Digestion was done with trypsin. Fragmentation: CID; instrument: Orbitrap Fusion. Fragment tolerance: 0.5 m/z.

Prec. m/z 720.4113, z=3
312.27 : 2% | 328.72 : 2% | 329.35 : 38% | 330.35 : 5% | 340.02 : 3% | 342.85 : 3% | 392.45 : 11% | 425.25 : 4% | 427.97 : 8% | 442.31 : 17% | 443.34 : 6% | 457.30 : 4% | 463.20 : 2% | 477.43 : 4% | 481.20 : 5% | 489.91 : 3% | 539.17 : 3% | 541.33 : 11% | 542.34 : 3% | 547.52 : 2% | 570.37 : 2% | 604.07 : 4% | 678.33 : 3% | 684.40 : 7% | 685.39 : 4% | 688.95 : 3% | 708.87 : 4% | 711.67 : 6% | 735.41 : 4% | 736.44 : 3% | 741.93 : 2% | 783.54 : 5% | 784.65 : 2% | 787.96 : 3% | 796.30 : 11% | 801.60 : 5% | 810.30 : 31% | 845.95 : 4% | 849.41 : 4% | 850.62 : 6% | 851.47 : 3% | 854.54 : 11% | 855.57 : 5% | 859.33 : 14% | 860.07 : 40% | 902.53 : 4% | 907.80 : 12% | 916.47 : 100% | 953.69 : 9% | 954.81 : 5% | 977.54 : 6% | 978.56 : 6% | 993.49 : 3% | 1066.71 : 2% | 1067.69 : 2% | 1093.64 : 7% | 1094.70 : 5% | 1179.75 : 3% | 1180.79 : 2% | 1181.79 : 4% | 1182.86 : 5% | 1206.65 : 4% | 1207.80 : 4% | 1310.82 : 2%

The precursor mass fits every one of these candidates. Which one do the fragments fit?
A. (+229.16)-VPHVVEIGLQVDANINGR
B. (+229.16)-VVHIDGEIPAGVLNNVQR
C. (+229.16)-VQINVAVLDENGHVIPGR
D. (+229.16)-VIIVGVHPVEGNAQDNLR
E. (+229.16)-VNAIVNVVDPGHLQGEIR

(C)

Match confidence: very strong
Explained peaks:
y17++ or b15++ 916.47
y3+ or b1+ 329.35
b13++ 810.30
y4+ 442.31
b14++ 859.33
b6+ 854.54
b5++ 392.45
y5+ 541.33
b7+ 953.69
b4+ 684.40
y10+ 1093.64
y9+ 978.56
y4+ isotope 443.34
y10+ isotope 1094.70
b5+ 783.54
b7+ isotope 954.81
b6+ isotope 855.57
y11+ 1206.65
b9+ 1181.79
y8+ 849.41
y11++ 604.07
y7+ 735.41
y11+ isotope 1207.80
b4+ isotope 685.39
b2+ 457.30
y9++ 489.91
y13++ 688.95
y6+ 678.33
b8+ 1066.71
y10++ 547.52
b5+ isotope 784.65
b10+ 1310.82
b3+ 570.37